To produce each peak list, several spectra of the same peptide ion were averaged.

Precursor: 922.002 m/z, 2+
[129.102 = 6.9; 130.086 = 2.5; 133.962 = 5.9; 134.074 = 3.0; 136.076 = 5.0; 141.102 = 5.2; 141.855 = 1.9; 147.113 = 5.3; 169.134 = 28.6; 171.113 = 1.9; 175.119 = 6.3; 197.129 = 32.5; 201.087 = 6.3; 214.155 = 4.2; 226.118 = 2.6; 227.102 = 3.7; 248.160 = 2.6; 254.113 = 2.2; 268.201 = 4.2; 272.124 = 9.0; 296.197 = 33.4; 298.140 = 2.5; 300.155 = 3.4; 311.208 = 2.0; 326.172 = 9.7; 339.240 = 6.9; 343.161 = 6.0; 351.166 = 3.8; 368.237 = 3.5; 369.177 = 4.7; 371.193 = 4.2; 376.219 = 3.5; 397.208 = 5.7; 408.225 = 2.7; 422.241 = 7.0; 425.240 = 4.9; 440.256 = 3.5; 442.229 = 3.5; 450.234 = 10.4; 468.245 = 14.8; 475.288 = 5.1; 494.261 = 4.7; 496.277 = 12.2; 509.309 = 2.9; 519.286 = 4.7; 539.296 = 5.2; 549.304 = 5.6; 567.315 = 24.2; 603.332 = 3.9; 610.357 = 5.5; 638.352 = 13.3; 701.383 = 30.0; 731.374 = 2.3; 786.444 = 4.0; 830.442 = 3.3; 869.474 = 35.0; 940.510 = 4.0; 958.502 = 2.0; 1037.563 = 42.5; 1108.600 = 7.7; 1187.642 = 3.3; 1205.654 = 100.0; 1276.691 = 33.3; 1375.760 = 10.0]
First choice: EAAPVVAPAPAPAPEVQTK
Confidence: secure, 99%
Cleavages seen: 15 of 18; Species: Escherichia coli; Order taken from the database: E1-A2, P12-A13, P14-E15
Ion assignments:
129.102 → y1-H2O
130.086 → y1-NH3
147.113 → y1
169.134 → int. PV-CO
171.113 → int. VA
197.129 → int. PV
201.087 → b2
227.102 → int. PE
248.160 → y2
254.113 → b3-H2O
272.124 → b3
296.197 → int. PVV
298.140 → int. APE
326.172 → int. PEV
351.166 → b4-H2O
369.177 → b4
376.219 → y3
397.208 → int. APEV
440.256 → a5
450.234 → b5-H2O
468.245 → b5
475.288 → y4
494.261 → int. PAPEV
519.286 → y10^2+
549.304 → b6-H2O
567.315 → b6
603.332 → y12^2+
610.357 → a7
638.352 → b7
701.383 → y6
786.444 → y16^2+
869.474 → y8
940.510 → y9
1037.563 → y10
1108.600 → y11
1187.642 → y12-H2O
1205.654 → y12
1276.691 → y13
1375.760 → y14

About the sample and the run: The sample was sourced from Escherichia coli. Precursors were fragmented using HCD.